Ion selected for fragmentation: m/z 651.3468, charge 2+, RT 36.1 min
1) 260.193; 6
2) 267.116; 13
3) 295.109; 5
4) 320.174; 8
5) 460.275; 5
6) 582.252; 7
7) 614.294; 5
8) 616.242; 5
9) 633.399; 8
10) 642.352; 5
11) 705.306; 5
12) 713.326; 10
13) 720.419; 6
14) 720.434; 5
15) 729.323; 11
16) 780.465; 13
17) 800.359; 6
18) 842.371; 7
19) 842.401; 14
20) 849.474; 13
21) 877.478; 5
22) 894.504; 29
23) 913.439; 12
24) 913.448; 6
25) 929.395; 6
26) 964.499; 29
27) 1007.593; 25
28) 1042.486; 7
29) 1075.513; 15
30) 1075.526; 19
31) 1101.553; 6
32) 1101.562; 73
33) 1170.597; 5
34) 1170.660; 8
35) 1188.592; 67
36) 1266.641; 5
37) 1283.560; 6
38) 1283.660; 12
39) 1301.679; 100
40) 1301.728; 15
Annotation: y_2 at 260.193, y_4 at 460.275, y_6 at 720.434, y_7 at 849.474, y_8 at 964.499, y_9 at 1101.553, y_10 at 1188.592, b_5 at 582.252, b_6 at 729.323, b_7 at 842.401, b_8 at 913.439, b_9 at 1042.486, y_10-H2O at 1170.597, b_3-H2O at 320.174, precursor at 1301.679
Shortlist: {"ISHDEFLAELK": "confident"}
Modifications: none
Molecular formula: C59H92N14O19
Theoretical neutral mass: 1300.6663 Da
Precursor error: +9.8 ppm
Cleavages seen: 9 of 10
Taxon: Chryseobacterium nematophagum
Neutral mass: 1300.679 Da

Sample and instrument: The sample material stems from Chryseobacterium nematophagum. Experimental condition: material: culture supernatant (secreted proteins); time: overnight culture; extract: TCA precipitation. Digest: trypsin. Instrument = timsTOF HT.